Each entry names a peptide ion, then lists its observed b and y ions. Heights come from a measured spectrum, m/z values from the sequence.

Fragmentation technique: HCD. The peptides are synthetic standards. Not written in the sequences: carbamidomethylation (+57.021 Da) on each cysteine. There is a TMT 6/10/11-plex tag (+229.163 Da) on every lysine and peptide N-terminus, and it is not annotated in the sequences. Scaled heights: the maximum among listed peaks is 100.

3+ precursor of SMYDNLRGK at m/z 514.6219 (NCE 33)
295.203 1 y3++
317.202 4 b1
351.745 3 y4++
376.276 6 y1
408.766 100 y5++
433.297 34 y2
448.243 9 b2
466.280 1 y6++
547.811 3 y7++
555.284 7 b7++
611.306 7 b3
613.332 6 y8++
726.333 43 b4
840.376 11 b5
953.460 2 b6

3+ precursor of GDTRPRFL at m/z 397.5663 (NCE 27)
330.187 2 b4++
395.240 100 y6++
402.219 60 b2
532.324 6 y4

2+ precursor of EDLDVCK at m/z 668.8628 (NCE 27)
359.213 35 b1
376.276 37 y1
474.240 91 b2
536.306 31 y2
587.324 18 b3
635.375 90 y3
702.351 100 b4
750.402 19 y4
801.419 16 b5
863.486 40 y5
961.450 9 b6
978.513 14 y6

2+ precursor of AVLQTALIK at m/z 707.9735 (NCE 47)
301.207 100 b1
376.276 35 y1
400.276 62 b2
489.360 12 y2
513.360 22 b3
602.444 6 y3
641.418 16 b4
673.481 4 y4
742.466 10 b5
774.529 3 y5
813.503 7 b6
926.587 2 b7

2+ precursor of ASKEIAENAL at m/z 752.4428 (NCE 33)
203.139 2 y2
301.207 7 b1
317.182 2 y3
388.239 2 b2
494.316 26 b5++
529.834 27 b6++
594.355 55 b7++
651.377 100 b8++
686.895 86 b9++
745.497 2 b3
874.540 4 b4
987.624 4 b5
1058.661 3 b6
1116.646 1 y8
1187.704 4 b7
1203.678 3 y9
1301.747 1 b8

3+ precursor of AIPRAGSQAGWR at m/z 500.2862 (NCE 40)
175.119 70 y1
301.207 60 b1
334.226 16 b4++
361.198 3 y2
398.256 3 b6++
414.291 100 b2
418.220 18 y3
441.772 8 b7++
489.257 31 y4
494.757 1 y9++
505.801 26 b8++
511.344 2 b3
541.319 14 b9++
543.284 22 y10++
569.830 44 b10++
599.826 9 y11++
617.315 13 y5
662.870 11 b11++
704.347 13 y6
761.369 29 y7
832.406 43 y8
882.536 2 b7
1010.594 1 b8
1085.560 1 y10
1138.653 8 b10

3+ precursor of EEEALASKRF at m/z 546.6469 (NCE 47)
166.086 9 y1
322.187 6 y2
359.213 27 b1
383.742 1 y4++
419.261 2 y5++
475.803 2 y6++
488.255 46 b2
511.321 7 y7++
575.843 3 y8++
617.298 100 b3
640.364 5 y9++
688.335 76 b4
766.477 3 y4
801.419 23 b5
837.514 6 y5
872.456 9 b6
950.598 3 y6
959.488 4 b7
1021.636 4 y7
1150.678 2 y8
1279.721 2 y9

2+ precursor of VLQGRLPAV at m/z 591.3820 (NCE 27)
189.123 3 y2
286.176 82 y3
329.239 100 b1
392.256 65 b5++
399.260 21 y4
442.323 41 b2
448.798 80 b6++
497.324 12 b7++
532.843 56 b8++
570.381 45 b3
612.383 30 y6
740.441 30 y7
783.504 12 b5
853.525 82 y8

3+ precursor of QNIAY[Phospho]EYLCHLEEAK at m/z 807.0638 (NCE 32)
358.229 12 b1
376.276 53 y1
447.313 41 y2
472.272 7 b2
478.274 54 y6++
558.289 41 y7++
576.355 40 y3
585.356 13 b3
614.831 15 y8++
656.393 20 b4
696.363 15 y9++
705.398 100 y4
818.482 77 y5
857.897 26 b11++
882.399 6 y11++
899.423 10 b5
917.918 7 y12++
922.418 26 b12++
955.541 25 y6
986.939 17 b13++
1022.458 5 b14++
1028.465 33 b6
1031.481 5 y14++
1115.572 19 y7
1191.528 27 b7
1304.613 22 b8
1464.643 19 b9

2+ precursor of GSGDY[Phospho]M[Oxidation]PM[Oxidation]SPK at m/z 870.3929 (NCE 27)
287.192 14 b1
374.224 18 b2
376.276 16 y1
431.245 6 b3
473.328 100 y2
546.272 75 b4
560.361 39 y3
707.396 2 y4
804.449 41 y5
936.337 35 b6
951.484 5 y6
1180.425 12 b8
1194.514 25 y7
1267.457 15 b9
1366.562 3 y9